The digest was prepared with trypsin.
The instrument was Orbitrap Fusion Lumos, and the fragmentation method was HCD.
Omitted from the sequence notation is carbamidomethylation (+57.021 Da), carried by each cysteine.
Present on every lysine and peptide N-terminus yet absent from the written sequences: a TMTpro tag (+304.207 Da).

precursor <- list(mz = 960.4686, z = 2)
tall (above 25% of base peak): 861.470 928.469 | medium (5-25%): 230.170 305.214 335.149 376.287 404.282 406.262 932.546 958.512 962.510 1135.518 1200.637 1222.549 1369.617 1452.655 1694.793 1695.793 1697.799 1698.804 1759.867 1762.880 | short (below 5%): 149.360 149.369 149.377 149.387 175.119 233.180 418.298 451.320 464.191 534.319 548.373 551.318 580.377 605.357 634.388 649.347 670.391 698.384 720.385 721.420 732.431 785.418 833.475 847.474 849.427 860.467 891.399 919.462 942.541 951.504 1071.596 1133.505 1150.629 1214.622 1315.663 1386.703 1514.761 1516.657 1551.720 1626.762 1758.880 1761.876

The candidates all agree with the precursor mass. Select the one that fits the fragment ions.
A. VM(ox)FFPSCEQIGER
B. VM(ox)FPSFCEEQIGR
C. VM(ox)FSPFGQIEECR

Select C (VM(ox)FSPFGQIEECR).

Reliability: 99%
Fragment annotation:
175.119,y1
305.214,whole tag
335.149,y2
376.287,a1
404.282,b1
464.191,y3
551.318,b2
634.388,b3-CH4SO
670.391,a3
698.384,b3
721.420,b4-CH4SO
785.418,b4
891.399,y7
928.469,p-CH4SO²⁺
1135.518,y9
1214.622,b8
1222.549,y10
1369.617,y11
1452.655,y12-CH4SO
1516.657,y12
Looks chimeric with: TQADELPACLLSAAR, charge 2, m/z 960.51; its peaks: b2 534.319, b3 605.357, b4 720.385, b5 849.427, y9 958.512, b6 962.510, y10 1071.596, y11 1200.637, y12 1315.663, y13 1386.703, y14 1514.761